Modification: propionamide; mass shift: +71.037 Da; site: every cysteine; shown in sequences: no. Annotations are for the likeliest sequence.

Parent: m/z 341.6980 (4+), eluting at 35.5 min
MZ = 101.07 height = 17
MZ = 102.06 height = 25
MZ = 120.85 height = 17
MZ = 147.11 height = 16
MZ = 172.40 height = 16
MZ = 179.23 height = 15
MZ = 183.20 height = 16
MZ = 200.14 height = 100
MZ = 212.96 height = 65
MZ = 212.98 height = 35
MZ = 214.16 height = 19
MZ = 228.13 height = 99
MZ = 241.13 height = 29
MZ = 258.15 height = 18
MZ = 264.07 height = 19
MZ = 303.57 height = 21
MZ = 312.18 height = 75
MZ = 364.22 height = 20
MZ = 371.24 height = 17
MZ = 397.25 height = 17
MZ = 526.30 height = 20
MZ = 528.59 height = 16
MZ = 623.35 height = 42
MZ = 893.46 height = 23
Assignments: y1 at 147.11, y3 at 397.25, y4 at 526.30, y5 at 623.35, y5++ at 312.18, b2 at 258.15, b3 at 371.24, b2-NH3 at 241.13, immonium Q at 101.07, immonium E at 102.06
Candidates, best first: {"TRLEQLPEHIK": "99%"}
Chemical formula: C60H102N18O18
Mass error: +0.7 ppm
Intensity explained: 37%
Bonds covered: 6 of 10
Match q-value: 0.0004
Organism: Bos taurus
Measured neutral mass: 1362.763 Da
Residues whose order the peaks leave open: T1-R2, E4-L6, H9-I10

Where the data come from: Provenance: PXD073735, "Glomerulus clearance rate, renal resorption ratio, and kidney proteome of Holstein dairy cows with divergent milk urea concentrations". organism=Bos taurus. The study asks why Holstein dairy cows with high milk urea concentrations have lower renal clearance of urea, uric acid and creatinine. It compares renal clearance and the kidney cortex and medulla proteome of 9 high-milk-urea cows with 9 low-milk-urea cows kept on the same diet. Conditions of this sample: strain: German Holstein; material: kidney cortex and medulla; medium: total mixed ration, 15% crude protein. The enzyme used for digestion was trypsin. Acquisition instrument: Q Exactive HF.